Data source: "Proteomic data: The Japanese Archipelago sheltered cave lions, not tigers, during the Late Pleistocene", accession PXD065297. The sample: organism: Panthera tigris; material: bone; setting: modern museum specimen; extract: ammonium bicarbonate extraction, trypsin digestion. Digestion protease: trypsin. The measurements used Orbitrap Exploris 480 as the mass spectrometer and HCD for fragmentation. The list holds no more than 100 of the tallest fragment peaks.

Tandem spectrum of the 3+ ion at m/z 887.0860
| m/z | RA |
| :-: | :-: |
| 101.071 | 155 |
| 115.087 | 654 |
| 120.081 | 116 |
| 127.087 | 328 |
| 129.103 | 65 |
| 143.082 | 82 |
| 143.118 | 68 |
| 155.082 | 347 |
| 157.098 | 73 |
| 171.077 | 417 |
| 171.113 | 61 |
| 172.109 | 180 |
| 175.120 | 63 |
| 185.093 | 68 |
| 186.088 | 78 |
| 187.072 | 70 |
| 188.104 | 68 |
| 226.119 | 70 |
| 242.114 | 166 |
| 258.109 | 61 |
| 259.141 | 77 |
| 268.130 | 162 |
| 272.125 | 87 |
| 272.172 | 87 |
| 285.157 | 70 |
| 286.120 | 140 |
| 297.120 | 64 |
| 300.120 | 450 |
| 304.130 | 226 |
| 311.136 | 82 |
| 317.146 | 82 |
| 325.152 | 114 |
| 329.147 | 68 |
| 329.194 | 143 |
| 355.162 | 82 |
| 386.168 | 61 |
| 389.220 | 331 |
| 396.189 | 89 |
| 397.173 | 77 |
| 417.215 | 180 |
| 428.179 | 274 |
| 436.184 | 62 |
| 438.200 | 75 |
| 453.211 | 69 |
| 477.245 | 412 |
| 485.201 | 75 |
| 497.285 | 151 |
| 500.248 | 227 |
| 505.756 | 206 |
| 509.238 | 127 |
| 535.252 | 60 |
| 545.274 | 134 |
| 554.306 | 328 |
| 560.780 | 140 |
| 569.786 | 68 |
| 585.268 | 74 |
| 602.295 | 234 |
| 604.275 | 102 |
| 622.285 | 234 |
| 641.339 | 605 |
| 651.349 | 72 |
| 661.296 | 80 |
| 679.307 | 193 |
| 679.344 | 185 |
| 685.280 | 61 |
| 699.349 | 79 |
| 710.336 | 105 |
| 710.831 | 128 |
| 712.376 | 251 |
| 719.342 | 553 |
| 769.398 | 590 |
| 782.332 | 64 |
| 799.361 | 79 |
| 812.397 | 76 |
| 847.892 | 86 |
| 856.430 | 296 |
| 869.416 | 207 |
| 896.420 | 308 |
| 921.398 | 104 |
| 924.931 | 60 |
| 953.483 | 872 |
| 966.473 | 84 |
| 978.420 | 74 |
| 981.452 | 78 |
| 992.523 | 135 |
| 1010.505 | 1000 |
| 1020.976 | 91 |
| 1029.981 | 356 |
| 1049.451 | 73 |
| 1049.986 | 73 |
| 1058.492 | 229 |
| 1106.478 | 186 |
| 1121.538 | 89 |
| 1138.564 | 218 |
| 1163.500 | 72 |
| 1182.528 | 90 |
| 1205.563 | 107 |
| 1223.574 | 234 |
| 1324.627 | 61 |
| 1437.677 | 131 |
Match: GFSGLQ[+0.9840]GPPGPPGSPGEQGPSGASGPAGPR isolated at M+1, probability 0.90
Formula: C114H172N34O40
Explained intensity: 36%
Cleavages seen: 13 of 29
Annotated peaks: y1 at 175.120, y2 at 272.172, y3 at 329.194, y5 at 497.285, y6 at 554.306, y7 at 641.339, y8 at 712.376, y9 at 769.398, y10 at 856.430, y11 at 953.483, y11^2 at 477.245, y12 at 1010.505, y12^2 at 505.756, y13 at 1138.564, y13^2 at 569.786, y15 at 1324.627, y13-NH3 at 1121.538, y13-H2O^2 at 560.780, int. GPA at 226.119, int. PGS at 242.114, int. PGSPG at 396.189, imm(Q) at 101.071, imm(F) at 120.081